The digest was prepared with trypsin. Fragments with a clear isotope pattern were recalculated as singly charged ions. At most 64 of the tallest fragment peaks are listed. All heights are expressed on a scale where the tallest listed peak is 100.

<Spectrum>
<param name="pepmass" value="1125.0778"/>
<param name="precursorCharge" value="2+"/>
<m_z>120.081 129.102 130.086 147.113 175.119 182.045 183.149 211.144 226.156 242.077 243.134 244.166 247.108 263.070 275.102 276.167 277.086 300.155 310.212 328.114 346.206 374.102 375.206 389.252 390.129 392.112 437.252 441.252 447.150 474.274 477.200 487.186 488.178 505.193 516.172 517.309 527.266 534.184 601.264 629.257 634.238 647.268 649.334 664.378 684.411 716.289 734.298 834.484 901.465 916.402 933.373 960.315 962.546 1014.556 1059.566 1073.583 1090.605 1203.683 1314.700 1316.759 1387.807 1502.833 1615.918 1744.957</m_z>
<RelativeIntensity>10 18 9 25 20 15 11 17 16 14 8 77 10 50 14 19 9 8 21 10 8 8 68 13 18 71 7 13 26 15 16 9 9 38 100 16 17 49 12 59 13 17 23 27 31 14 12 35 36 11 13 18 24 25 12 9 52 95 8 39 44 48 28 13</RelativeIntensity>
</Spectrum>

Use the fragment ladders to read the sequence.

A precursor at m/z 1125.0778 with charge 2+ means a neutral mass of 2248.141 Da.

y series (read from the C-terminus; start 19.018, water plus a proton):
y1 175.119: +156.101 = R
y2 276.167: +101.048 = T
y3 389.252: +113.085 = L/I
y4 517.309: +128.057 = Q
y5 664.378: +147.069 = F
y7 834.484: +170.106 = a gap that fits A + V, or G + L/I (order open)
y8 962.546: +128.062 = Q
y9 1090.605: +128.059 = Q
y10 1203.683: +113.078 = L/I
y11 1316.759: +113.076 = L/I
y12 1387.807: +71.048 = A
y13 1502.833: +115.026 = D
y14 1615.918: +113.085 = L/I
y15 1744.957: +129.039 = E
How far from the last y ion to MH+? 504.19 = an unassigned stretch

b series (read from the N-terminus; start 1.007, a proton):
b2 263.070: +262.063 = a gap that fits D + M(+15.99), or M + M (order open)
b3 392.112: +129.042 = E
b4 505.193: +113.081 = L/I
b5 634.238: +129.045 = E

Together the steps give (262.063 Da)ELELDALLQQ(170.106 Da)FQLTR, with each open stretch written as its mass. Mass does not tell L from I, so L stands for either.

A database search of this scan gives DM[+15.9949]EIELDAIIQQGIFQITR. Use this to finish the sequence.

262.063 = DM[+15.9949] (calculated 262.062)
170.106 = GI (calculated 170.106)
The whole peptide comes to 2248.141 Da, against 2248.141 measured.

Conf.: 99%
Explained peaks: 1203.683: y10, 392.112: b3, 1090.605: y9, 263.070: b2, 1502.833: y13, 1387.807: y12, 1316.759: y11, 505.193: b4, 834.484: y7, 1615.918: y14, 664.378: y5, 962.546: y8, 175.119: y1, 276.167: y2, 517.309: y4, 477.200: a4, 389.252: y3, 634.238: b5, 1744.957: y15, 328.114: b3-CH4SO, 120.081: immonium F, 1073.583: y9-NH3, 487.186: b4-H2O, 277.086: internal M[+15.9949]E, 300.155: internal LDA, 374.102: b3-H2O, 243.134: internal EI